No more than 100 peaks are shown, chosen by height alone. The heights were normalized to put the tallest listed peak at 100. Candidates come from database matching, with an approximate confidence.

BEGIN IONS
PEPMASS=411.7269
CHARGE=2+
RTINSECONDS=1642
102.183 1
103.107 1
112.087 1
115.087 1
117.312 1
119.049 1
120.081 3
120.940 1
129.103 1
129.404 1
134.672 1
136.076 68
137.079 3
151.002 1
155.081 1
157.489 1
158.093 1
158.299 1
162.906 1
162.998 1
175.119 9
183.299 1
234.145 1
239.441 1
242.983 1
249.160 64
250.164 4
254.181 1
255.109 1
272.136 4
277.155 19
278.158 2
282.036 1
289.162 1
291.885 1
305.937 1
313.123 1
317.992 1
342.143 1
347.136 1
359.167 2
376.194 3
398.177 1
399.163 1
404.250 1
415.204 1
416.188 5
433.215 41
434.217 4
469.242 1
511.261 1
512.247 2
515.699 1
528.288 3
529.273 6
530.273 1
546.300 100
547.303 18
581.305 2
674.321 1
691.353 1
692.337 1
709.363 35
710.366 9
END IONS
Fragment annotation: 175.119 is y1 +R, 289.162 is y2 +N, 376.194 is y3 +S, 433.215 is y4 +G, 546.300 is y5 +L, 709.363 is y6 +Y, 277.155 is b2 +IY, 158.093 is y1-NH3, 272.136 is y2-NH3, 359.167 is y3-NH3, 415.204 is y4-H2O, 416.188 is y4-NH3, 528.288 is y5-H2O, 529.273 is y5-NH3, 691.353 is y6-H2O, 692.337 is y6-NH3, 249.160 is a2, 112.087 is Imm-R-NH3, 136.076 is Imm-Y, 137.079 is Imm-Y isotope, 250.164 is a2 isotope, 278.158 is b2 isotope, 434.217 is y4 isotope, 530.273 is y5-NH3 isotope, 547.303 is y5 isotope, 710.366 is y6 isotope
Peptide: IYLGSNR
How sure: 0.99
Modified residues: none
Theoretical neutral mass: 821.4396 Da
Precursor mass error: -0.4 ppm
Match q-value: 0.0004
Protein: Immunoglobulin kappa variable 2D-28 (IGKV2D-28, P01615)
Neutral mass: 821.439 Da
Cleavage: one end was not made by the enzyme
Residues whose order the peaks leave open: none

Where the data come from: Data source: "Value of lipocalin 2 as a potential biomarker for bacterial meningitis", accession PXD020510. The sample was prepared from Homo sapiens. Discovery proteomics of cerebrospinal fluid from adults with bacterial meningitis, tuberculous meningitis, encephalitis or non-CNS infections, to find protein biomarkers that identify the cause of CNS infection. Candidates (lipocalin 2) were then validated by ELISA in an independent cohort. The sample: material: cerebrospinal fluid. Enzyme used for proteolysis: trypsin. Measurements were performed with Q Exactive HF as the instrument.